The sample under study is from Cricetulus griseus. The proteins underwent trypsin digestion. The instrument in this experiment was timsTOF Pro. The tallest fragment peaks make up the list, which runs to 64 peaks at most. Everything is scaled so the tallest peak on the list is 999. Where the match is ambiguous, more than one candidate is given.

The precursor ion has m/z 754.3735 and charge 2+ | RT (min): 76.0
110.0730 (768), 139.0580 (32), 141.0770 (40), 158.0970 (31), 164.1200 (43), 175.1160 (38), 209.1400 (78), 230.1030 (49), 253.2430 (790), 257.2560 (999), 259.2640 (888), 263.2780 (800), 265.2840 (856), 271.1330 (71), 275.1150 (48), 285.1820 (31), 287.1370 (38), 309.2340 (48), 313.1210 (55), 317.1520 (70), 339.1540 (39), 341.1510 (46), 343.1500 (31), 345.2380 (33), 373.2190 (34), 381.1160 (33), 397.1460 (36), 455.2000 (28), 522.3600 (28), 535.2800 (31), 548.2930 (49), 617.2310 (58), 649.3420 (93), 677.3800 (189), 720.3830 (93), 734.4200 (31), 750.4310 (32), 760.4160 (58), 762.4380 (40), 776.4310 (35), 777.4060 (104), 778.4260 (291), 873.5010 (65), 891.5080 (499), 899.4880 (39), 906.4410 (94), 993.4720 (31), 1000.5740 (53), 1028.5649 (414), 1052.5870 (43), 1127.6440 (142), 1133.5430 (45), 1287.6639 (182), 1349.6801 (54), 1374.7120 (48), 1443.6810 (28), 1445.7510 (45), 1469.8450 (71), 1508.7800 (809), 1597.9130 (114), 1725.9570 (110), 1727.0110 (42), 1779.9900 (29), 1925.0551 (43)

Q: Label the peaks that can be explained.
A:
617.2310	y5
677.3800	b4
778.4260	b5
891.5080	b6
1028.5649	b7
1127.6440	b8
1287.6639	b9
1374.7120	b10
760.4160	b5-H2O
873.5010	b6-H2O
750.4310	a5
1000.5740	a7
110.0730	immonium H

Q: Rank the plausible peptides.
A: [+304.2071]-GTVDTLHVC[+57.0215]SD - 99%

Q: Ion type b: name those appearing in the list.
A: b4, b5, b6, b7, b8, b9 and b10.

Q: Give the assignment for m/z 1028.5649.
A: The peak at m/z 1028.5649 is assigned to b7, which represents the first 7 residues (GTVDTLH), charge 1+.

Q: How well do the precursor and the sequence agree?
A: Calculation gives m/z 754.3727, hence an error of +1.0 ppm.